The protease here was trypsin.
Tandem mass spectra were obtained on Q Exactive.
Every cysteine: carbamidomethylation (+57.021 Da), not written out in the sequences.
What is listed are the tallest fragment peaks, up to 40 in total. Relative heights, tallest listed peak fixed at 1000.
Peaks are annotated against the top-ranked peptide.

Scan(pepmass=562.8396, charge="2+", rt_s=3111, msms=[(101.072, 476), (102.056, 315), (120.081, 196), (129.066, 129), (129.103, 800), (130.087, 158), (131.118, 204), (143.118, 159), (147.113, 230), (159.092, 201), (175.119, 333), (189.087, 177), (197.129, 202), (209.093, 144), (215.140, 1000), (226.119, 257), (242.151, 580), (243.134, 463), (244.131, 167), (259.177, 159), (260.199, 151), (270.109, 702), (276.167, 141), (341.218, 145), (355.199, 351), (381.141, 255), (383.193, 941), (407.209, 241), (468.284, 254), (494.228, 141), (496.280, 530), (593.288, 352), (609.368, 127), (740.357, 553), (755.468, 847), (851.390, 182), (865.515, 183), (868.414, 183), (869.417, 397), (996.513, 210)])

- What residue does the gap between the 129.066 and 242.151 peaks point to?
  The spacing of 113.085 matches leucine or isoleucine (L/I), whose residue mass is 113.084.

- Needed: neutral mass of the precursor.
  1123.665 Da, found by subtracting 1.00728 from the m/z and multiplying the difference by 2.

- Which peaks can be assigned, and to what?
  101.07 -> a2; 129.07 -> b2; 129.10 -> y1-H2O; 130.09 -> y1-NH3; 147.11 -> y1; 242.15 -> b3; 260.20 -> y2; 270.11 -> internal PGD; 383.19 -> internal PGDL; 496.28 -> internal PGDLI; 609.37 -> internal PGDLII; 755.47 -> y7; 865.52 -> y8-H2O

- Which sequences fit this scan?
  AGLQPGDLIIK
Assignment confidence: very strong

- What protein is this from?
  Peptidase, S41 family (TPHV1_300007, A0A0B7H0A6, Treponema phagedenis), residues 137 to 147; it is shared, with other genes numbering 1.

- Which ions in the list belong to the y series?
  y1, y2 and y7.